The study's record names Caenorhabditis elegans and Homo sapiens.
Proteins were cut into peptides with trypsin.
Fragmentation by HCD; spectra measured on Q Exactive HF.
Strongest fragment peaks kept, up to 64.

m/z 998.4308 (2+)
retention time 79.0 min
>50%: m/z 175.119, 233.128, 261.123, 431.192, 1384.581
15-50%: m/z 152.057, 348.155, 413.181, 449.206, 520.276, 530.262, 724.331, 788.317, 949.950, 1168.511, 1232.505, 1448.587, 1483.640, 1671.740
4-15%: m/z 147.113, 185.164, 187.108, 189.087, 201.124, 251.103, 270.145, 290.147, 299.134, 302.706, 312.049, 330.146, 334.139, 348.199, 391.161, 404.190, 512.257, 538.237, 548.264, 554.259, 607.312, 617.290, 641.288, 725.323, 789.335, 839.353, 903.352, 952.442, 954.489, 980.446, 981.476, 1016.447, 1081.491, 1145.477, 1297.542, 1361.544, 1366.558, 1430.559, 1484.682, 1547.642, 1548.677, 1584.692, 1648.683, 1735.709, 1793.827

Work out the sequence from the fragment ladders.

Precursor m/z = 998.4308, charge = 2+, neutral mass = 1994.847 Da.

y series, read from the C-terminus, starting from water plus a proton (19.018):
y1 175.119: +156.101 = R
y2 290.147: +115.028 = D
y4 554.259: +264.112 = a gap, perhaps T + Y
y5 641.288: +87.029 = S
y6 788.317: +147.029 = M(+15.99)
y7 903.352: +115.035 = D
y8 1016.447: +113.095 = L/I
y9 1145.477: +129.030 = E
y10 1232.505: +87.028 = S
y11 1361.544: +129.039 = E
y12 1448.587: +87.043 = S
y13 1547.642: +99.055 = V
y14 1648.683: +101.041 = T
y15 1735.709: +87.026 = S
What is left from the last y ion to MH+: 260.15 = a gap, perhaps F + L/I

b ions, from the N-terminus, starting at a proton (1.007):
b2 261.123: +260.116 = a gap, perhaps L/I + M(+15.99), or P + Y
b3 348.155: +87.032 = S
b4 449.206: +101.051 = T
b5 548.264: +99.058 = V

Putting the steps together: <260.116>STVSESELDM[Oxidation]S<264.112>DR. This is not a full sequence. L = Leu or Ile.

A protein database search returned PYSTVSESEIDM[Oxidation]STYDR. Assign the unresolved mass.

- PY: calculated 260.116, observed 260.116
- TY: calculated 264.111, observed 264.112
The peptide's calculated mass is 1994.842 Da.

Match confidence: very high
Peak identities: 175.12 y1+, 290.15 y2+, 554.26 y4+, 641.29 y5+, 788.32 y6+, 903.35 y7+, 1016.45 y8+, 1145.48 y9+, 1232.51 y10+, 1361.54 y11+, 1448.59 y12+, 1547.64 y13+, 1648.68 y14+, 1735.71 y15+, 261.12 b2+, 348.16 b3+, 449.21 b4+, 548.26 b5+, 839.35 y7-CH4SO+, 952.44 y8-CH4SO+, 1168.51 y10-CH4SO+, 1384.58 y12-CH4SO+, 1430.56 y12-H2O+, 1584.69 y14-CH4SO+, 1671.74 y15-CH4SO+, 330.15 b3-H2O+, 431.19 b4-H2O+, 530.26 b5-H2O+, 617.29 b6-H2O+, 233.13 a2+, 520.28 a5+, 187.11 internal-VS, 189.09 internal-ST, 201.12 internal-TV, 251.10 internal-YS